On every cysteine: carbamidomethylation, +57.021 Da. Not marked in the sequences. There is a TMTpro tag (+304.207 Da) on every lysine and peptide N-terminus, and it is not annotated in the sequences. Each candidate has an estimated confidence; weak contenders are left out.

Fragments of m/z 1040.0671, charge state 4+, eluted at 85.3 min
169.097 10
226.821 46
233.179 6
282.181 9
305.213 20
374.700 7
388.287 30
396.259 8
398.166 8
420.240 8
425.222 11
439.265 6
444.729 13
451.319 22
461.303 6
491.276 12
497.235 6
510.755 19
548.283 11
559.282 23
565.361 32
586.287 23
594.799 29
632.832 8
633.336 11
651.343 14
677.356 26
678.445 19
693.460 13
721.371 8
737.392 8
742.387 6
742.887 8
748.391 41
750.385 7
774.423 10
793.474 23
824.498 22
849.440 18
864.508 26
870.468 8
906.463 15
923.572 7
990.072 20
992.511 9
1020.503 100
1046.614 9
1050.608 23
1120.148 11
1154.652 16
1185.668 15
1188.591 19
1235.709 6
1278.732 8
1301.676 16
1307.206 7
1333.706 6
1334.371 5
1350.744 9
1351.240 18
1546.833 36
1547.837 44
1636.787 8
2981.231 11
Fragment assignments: {"451.319": "y1 +K", "565.361": "y2 +N", "678.445": "y3 +L", "793.474": "y4 +D", "864.508": "y5 +A", "1050.608": "y7 +SV", "1546.833": "y12", "990.072": "y13 2+ +K", "1046.614": "y14 2+ +L", "1120.148": "y15 2+ +F", "1185.668": "y16 2+ +M", "1350.744": "y20 2+", "420.240": "b1 +D", "491.276": "b2 +A", "677.356": "b3 +W", "748.391": "b4 +A", "849.440": "b5 +T", "906.463": "b6 +G", "1020.503": "b7 +N", "1188.591": "b9 +PA", "1301.676": "b10 +L", "992.511": "a7", "169.097": "internal PA", "282.181": "internal PAL", "398.166": "internal PGDQ", "497.235": "internal PGDQV", "693.460": "internal FLK", "824.498": "internal MFLK", "305.213": "cleaved tag", "1351.240": "y20 2+ isotope", "1547.837": "y12 isotope"}
Candidates: {"DAWATGNPALRGSSVMFLKPGDQVSVADLNK": "almost certain, 99%"}
Formula: C166[13C]21H301N43[15N]6O54S
Calculated monoisotopic mass: 4156.2561 Da
Error: -4.0 ppm
Bond coverage: 21 of 30
Observed mass: 4156.239 Da
Residues whose order the peaks leave open: P8-A9, G12-V15, P20-V24, S25-V26

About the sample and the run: The digest was prepared with trypsin. What were the spectra measured on? Orbitrap Fusion Lumos.